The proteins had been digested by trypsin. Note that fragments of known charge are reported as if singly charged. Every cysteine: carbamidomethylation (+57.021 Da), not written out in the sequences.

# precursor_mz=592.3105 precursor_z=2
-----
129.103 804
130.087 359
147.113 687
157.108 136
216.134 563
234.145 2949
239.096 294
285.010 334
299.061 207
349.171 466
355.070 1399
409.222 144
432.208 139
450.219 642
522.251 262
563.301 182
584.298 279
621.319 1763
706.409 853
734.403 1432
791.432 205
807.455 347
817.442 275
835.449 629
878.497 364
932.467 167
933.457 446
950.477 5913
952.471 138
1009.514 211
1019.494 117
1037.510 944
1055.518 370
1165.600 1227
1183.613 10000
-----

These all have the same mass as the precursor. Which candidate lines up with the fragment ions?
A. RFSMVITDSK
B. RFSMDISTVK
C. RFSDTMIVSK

The answer is A. Per candidate, the matched b and y ions number 11 for A, 3 for B and 4 for C.

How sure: 0.99
Annotated peaks: 129.103 (y1-H2O) | 130.087 (y1-NH3) | 147.113 (y1) | 216.134 (y2-H2O) | 234.145 (y2) | 349.171 (y3) | 409.222 (b7-H2O^2+) | 432.208 (y4-H2O) | 450.219 (y4) | 522.251 (b4) | 563.301 (y5) | 621.319 (b5) | 706.409 (a6) | 734.403 (b6) | 807.455 (a7) | 817.442 (b7-H2O) | 835.449 (b7) | 932.467 (b8-H2O) | 933.457 (b8-NH3) | 950.477 (b8) | 1009.514 (a9) | 1019.494 (b9-H2O) | 1037.510 (b9) | 1183.613 (p)